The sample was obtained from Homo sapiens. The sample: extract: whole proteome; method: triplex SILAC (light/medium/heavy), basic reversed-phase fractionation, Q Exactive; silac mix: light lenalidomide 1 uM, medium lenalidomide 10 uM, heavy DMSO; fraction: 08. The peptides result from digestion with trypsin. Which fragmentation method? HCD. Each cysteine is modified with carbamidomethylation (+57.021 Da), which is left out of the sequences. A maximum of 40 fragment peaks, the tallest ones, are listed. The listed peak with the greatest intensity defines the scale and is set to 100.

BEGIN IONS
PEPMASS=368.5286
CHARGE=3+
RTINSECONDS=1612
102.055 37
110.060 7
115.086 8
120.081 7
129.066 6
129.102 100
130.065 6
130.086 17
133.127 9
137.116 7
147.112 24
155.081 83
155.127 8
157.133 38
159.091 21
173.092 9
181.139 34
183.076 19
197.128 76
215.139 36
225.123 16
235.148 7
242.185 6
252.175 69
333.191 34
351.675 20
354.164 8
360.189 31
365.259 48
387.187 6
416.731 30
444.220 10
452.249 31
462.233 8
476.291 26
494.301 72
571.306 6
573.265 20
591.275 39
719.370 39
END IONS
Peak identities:
147.112 y1 +K
333.191 y2 +W
462.233 y3 +E
591.275 y4 +E
719.370 y5 +K
360.189 y5²⁺
416.731 y6²⁺ +L
452.249 y7²⁺ +A
129.102 y1-H2O
130.086 y1-NH3
444.220 y3-H2O
573.265 y4-H2O
351.675 y5-NH3²⁺
183.076 b2-H2O
102.055 a1
173.092 a2
387.187 int. KEE
159.091 imm W
Possible identities:
- EAALKEEWK (near certain, 99%)
Modified residues: none; Protein: Zinc finger protein 609 (ZNF609, O15014); Species: Homo sapiens; Observed mass: 1102.564 Da; Residues the ladder does not order: E1-A2